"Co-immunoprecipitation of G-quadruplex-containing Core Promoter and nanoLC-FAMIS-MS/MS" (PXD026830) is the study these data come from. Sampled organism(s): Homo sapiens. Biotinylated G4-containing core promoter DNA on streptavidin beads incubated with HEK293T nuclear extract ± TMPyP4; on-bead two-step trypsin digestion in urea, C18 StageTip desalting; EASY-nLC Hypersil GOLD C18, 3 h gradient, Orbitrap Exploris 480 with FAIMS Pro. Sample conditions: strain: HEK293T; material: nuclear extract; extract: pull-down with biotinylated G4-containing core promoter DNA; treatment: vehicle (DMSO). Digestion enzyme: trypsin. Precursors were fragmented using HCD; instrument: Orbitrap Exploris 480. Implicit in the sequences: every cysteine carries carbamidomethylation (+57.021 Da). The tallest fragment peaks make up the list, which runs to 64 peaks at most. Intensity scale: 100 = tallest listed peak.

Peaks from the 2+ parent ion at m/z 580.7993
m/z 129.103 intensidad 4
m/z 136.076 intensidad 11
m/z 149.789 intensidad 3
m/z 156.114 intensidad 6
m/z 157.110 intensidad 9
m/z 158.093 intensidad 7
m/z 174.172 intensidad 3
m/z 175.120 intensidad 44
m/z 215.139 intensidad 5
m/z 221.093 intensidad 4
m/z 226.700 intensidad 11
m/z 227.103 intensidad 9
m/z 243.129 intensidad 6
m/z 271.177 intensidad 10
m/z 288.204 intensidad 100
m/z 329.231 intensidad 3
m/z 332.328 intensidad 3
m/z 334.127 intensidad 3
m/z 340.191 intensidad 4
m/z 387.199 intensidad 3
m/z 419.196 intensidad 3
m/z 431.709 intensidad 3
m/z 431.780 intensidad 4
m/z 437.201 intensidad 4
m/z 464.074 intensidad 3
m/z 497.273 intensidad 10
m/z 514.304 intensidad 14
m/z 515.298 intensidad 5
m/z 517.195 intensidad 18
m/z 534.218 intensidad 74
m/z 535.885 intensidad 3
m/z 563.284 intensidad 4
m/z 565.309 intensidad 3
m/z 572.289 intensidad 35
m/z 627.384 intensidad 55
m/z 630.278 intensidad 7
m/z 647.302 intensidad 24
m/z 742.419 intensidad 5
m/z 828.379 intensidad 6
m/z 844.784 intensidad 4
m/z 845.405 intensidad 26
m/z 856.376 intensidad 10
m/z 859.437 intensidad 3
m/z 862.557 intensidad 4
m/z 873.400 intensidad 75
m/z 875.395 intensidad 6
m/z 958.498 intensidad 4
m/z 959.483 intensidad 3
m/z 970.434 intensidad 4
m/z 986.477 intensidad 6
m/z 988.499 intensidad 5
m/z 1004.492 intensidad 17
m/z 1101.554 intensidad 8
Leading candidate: RMMDIPEIR (confident, 99%)
Theoretical neutral mass: 1159.5842 Da | Matched intensity: 80% | Backbone bonds with an ion: 6 of 8 | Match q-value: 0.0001 | Species: Homo sapiens | Precursor neutral mass: 1159.584 Da | Residues whose order the peaks leave open: P6-E7
Fragment assignments:
mz,ion
288.204,y2
873.400,b7
534.218,b4
627.384,y5
175.120,y1
572.289,precursor-NH3++
845.405,a7
647.302,b5
517.195,b4-NH3
1004.492,y8
514.304,y4
856.376,b7-NH3
271.177,y2-NH3
497.273,y4-NH3
227.103,internal PE
157.110,y1-H2O
158.093,y1-NH3
630.278,b5-NH3
986.477,b8
742.419,y6
437.201,b7++
419.196,b3